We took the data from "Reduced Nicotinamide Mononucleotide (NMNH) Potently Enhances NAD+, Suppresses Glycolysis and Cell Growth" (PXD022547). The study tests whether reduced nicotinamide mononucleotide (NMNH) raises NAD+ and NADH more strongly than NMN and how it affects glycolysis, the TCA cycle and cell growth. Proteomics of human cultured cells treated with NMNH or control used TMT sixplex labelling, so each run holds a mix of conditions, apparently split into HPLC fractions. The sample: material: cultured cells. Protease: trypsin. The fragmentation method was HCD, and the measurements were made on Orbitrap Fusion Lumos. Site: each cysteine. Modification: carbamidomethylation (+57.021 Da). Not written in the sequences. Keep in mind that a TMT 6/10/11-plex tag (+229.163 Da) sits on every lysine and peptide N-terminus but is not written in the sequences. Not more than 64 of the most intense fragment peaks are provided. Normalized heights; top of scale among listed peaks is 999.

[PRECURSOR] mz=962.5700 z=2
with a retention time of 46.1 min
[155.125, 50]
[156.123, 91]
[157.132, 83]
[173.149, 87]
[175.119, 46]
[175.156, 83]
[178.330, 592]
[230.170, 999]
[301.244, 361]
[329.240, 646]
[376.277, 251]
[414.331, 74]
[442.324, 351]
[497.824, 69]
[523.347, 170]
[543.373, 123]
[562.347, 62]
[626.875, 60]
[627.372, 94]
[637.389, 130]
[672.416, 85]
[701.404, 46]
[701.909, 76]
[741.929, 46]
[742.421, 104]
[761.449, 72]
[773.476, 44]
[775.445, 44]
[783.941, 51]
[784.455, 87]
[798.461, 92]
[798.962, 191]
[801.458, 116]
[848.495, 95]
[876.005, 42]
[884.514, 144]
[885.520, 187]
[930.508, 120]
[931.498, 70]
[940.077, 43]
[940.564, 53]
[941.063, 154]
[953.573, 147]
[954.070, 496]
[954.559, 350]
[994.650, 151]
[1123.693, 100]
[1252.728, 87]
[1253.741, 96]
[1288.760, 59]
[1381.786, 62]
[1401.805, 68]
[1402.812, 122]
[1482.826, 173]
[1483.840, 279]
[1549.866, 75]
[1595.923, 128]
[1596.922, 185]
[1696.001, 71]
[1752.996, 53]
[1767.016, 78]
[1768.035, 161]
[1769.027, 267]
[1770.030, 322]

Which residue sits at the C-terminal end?
Lysine (K).

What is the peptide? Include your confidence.
VITEEEKNFK
Estimated probability: 0.99

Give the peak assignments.
whole tag = 230.170 | a1 = 301.244 | b1 = 329.240 | y1 = 376.277 | a2 = 414.331 | b2 = 442.324 | y2 = 523.347 | b3 = 543.373 | y5 2+ = 562.347 | y6 2+ = 626.875 | y3 = 637.389 | b4 = 672.416 | b8 2+ = 701.404 | b8 2+ iso1 = 701.909 | y9 2+ = 798.461 | b5 = 801.458 | b6 = 930.508 | parent-H2O 2+ = 953.573 | parent-NH3 2+ = 954.070 | y4 = 994.650 | y5 = 1123.693 | y6 = 1252.728 | y6 iso1 = 1253.741 | y7 = 1381.786 | b8 = 1401.805 | y8 = 1482.826 | y8 iso1 = 1483.840 | y9 = 1595.923 | y9 iso1 = 1596.922